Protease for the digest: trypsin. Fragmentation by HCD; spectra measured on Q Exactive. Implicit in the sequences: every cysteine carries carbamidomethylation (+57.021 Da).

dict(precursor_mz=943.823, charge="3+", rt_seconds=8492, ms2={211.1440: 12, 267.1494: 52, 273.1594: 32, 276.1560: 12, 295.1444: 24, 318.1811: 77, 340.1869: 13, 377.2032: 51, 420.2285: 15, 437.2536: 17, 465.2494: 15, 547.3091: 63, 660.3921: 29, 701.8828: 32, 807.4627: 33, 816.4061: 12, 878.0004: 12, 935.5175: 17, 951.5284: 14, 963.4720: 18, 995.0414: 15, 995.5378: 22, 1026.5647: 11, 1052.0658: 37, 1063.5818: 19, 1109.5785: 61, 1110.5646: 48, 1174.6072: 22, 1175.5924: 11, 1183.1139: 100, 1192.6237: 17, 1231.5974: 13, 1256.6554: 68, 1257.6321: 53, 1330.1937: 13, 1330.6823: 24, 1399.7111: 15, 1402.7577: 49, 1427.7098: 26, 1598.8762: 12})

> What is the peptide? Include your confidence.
{"GLFFFDNSFRPVPLEQQFIGITEK": "very strong, 99%"}

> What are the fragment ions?
y20++: 1183.1139
b3: 318.1811
y21++: 1256.6554
y5: 547.3091
y19++: 1109.5785
internal FF-CO: 267.1494
y3: 377.2032
y12: 1402.7577
y18++: 1052.0658
y7: 807.4627
y12++: 701.8828
y6: 660.3921
b12: 1427.7098
internal FF: 295.1444
y10-H2O: 1174.6072
y17++ isotope: 995.5378
y9: 1063.5818
y8: 935.5175
a4: 437.2536
y10: 1192.6237
y17++: 995.0414
a12: 1399.7111
b4: 465.2494
y16++: 951.5284
internal PLE: 340.1869
b10: 1231.5974
y22++: 1330.1937
y15++: 878.0004
y14: 1598.8762
y2: 276.1560
internal PL: 211.1440
y10-NH3: 1175.5924